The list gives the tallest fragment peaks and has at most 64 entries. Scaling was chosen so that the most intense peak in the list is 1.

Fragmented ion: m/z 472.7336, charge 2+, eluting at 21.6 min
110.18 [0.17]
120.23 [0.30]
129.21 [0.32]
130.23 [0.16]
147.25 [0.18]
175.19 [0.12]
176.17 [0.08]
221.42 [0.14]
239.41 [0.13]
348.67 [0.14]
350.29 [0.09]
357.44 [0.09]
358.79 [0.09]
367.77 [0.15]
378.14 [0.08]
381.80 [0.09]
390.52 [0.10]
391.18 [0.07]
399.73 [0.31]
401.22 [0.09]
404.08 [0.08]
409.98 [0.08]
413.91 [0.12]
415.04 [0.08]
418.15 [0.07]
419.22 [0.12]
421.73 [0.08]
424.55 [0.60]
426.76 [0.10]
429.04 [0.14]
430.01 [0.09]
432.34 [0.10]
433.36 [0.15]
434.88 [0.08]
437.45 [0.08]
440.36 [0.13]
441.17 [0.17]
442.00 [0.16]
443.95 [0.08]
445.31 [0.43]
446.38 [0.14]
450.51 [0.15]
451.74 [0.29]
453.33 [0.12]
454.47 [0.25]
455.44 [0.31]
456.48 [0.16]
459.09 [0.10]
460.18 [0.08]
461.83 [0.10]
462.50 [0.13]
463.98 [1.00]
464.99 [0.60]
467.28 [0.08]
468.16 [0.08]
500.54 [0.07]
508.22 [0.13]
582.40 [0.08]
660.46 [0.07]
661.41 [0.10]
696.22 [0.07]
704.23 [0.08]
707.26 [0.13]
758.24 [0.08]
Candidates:
1. FTNHPSNK, 98%
Calculated monoisotopic mass: 943.4512 Da
Intensity explained: 23%
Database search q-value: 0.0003
From protein: Methyl-CpG-binding domain protein 2 (Mbd2, Q9Z2E1)
Protein positions: 262-269
Observed mass: 943.453 Da
Residues whose order the peaks leave open: F1-N3, P5-N7
Peak labels:
110.18 H immonium
129.21 y1-H2O
147.25 y1
445.31 y4
446.38 y4 13C
463.98 precursor-H2O 2+
500.54 b4
582.40 y5

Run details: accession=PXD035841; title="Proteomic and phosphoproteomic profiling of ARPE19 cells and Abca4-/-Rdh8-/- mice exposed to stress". Species listed for the study: Homo sapiens and Mus musculus. The study examines proteomic and phosphoproteomic changes caused by stress and modulated by phosphodiesterase inhibitors, using SILAC-labelled ARPE19 cells and retinas of light-sensitive Abca4/Rdh8 double-knockout mice. Mouse retinas were compared after bright-light stress versus unstressed controls, and after inhibitor versus vehicle treatment. The runs here are label-free retina proteome runs from one apparent group. The proteins had been digested by trypsin. MS2 spectra: HCD, acquired on Orbitrap Fusion Lumos. MS2 resolution: low (0.5 m/z tolerance).